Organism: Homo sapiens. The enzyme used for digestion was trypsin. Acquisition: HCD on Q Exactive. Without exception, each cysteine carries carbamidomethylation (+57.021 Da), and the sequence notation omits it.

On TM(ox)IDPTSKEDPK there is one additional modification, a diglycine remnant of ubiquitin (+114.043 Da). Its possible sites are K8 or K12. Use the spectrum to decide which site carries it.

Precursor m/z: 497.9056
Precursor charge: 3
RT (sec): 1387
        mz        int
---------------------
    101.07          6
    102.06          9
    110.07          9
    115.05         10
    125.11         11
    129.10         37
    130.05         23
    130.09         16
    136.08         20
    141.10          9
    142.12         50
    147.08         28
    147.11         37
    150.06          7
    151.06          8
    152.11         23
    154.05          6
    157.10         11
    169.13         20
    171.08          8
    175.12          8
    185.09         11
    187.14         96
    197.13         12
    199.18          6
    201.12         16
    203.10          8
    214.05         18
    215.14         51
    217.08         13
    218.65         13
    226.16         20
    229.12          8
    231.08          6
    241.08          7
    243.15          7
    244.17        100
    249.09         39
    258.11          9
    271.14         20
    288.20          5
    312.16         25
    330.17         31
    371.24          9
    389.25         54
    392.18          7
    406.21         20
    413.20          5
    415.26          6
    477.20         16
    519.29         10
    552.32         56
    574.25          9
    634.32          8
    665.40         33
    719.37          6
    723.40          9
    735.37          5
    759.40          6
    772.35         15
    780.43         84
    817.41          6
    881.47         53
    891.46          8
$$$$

Position of the modification: K8. Written out: TM(ox)IDPTSK(gg)EDPK. y1 at 147.11 and y2 at 244.17 can be matched with the modification on K8, but not with it on K12.

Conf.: 99%
Ions assigned: 147.11 [y1], 244.17 [y2], 817.41 [y6], 249.09 [b2], 477.20 [b4], 129.10 [y1-H2O], 130.09 [y1-NH3], 226.16 [y2-H2O], 185.09 [b2-CH4SO], 231.08 [b2-H2O], 413.20 [b4-CH4SO], 102.06 [immonium E]